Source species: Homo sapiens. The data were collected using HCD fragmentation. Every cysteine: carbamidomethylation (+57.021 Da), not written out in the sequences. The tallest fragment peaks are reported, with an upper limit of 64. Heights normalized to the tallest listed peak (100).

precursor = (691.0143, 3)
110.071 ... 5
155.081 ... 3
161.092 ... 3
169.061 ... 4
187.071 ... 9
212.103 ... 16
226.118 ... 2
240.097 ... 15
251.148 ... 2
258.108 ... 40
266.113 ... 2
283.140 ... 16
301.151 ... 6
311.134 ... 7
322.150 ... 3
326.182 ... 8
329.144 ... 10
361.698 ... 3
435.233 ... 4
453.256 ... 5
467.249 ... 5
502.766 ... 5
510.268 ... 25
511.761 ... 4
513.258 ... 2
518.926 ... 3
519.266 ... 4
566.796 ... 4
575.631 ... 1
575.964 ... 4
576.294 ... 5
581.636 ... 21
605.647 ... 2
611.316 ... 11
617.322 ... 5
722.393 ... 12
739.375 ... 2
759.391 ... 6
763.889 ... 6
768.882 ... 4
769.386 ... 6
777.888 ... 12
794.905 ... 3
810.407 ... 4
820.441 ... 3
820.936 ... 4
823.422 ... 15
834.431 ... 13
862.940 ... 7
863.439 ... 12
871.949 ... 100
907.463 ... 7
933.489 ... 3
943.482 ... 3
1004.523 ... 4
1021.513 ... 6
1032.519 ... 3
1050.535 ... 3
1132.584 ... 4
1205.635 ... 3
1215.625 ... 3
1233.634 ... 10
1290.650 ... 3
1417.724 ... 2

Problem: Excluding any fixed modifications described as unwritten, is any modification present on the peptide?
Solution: No.

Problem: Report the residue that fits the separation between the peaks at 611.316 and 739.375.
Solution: Peak-to-peak difference 128.059; matches glutamine (Q), residue mass 128.059.

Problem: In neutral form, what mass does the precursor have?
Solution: 2070.021 Da [(m/z − 1.00728) × 3].

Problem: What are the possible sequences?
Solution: EGAAPGAARPTAPNAQTPSHLG 0.99

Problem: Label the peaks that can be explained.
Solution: 110.071 [imm(H)], 155.081 [internal PG], 169.061 [b2-H2O], 187.071 [b2], 212.103 [internal PN], 226.118 [internal APG], 240.097 [b3-H2O], 251.148 [internal HL], 258.108 [b3], 283.140 [internal APN], 301.151 [a4], 311.134 [b4-H2O], 322.150 [internal PSH], 326.182 [y3], 329.144 [b4], 435.233 [internal PSHL], 453.256 [internal PGAAR], 510.268 [y5], 611.316 [y6], 739.375 [y7], 759.391 [y15++], 794.905 [y16++], 810.407 [y8], 823.422 [y17++], 862.940 [y18-H2O++], 863.439 [y18-NH3++], 871.949 [y18++], 907.463 [y19++], 1021.513 [y10], 1032.519 [b12-H2O], 1050.535 [b12], 1290.650 [y13]

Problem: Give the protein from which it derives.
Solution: SHC-transforming protein 1 (SHC1, P29353), residues 370 to 391.

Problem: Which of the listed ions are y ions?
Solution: y3, y5, y6, y7, y8, y10, y13, y15, y16, y17, y18 and y19.

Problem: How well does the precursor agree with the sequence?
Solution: The mass error is -1.5 ppm, as the calculated m/z is 691.0154.